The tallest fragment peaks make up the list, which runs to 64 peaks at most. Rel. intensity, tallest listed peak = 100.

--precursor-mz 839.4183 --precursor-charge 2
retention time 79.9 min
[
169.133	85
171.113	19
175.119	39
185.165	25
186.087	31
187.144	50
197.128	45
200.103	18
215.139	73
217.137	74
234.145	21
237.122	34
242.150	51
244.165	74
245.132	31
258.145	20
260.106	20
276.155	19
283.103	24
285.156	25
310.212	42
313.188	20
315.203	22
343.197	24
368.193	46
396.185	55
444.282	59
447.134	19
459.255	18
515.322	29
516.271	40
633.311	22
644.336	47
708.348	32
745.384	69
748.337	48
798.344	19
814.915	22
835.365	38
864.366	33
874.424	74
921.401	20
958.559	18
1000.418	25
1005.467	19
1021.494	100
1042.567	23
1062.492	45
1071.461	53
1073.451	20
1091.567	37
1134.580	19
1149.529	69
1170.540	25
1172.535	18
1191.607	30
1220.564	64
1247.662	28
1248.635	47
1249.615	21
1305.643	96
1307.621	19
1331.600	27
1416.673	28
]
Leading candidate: LMQGGGLFETGAGGSAPK
ID confidence: near certain
Modifications: none
Formula: C72H116N20O24S
Monoisotopic mass: 1676.8192 Da
Mass error: +1.7 ppm
Intensity explained: 31%
Bond coverage: 11 of 17
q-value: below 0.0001
Observed mass: 1676.822 Da
Order not fixed by the main ion series: L1-M2, G11-G13, G14-S15, P17-K18
Ion assignments: y(11) at 1021.49 | y(15) at 1305.64 | y(2) at 244.17 | y(10) at 874.42 | a(2) at 217.14 | y(9) at 745.38 | y(8) at 644.34 | y(16)-H2O^2 at 708.35 | b(2) at 245.13 | int GAG at 186.09 | y(13) at 1191.61 | int GGGL at 285.16 | y(3) at 315.20 | y(12) at 1134.58 | y(5) at 459.26
Apparently also in the isolation window: SGSQAGVSQVFDAPISK, charge 2, m/z 839.42; its peaks: y(2) at 234.15 | y(4) at 444.28 | y(5) at 515.32 | y(10) at 1091.57 | y(12) at 1247.66

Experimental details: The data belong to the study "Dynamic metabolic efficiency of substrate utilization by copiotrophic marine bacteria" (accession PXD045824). The study's record names Alteromonas macleodii and Ruegeria pomeroyi DSS-3. The sample was digested using trypsin. Instrument of acquisition: Orbitrap Fusion.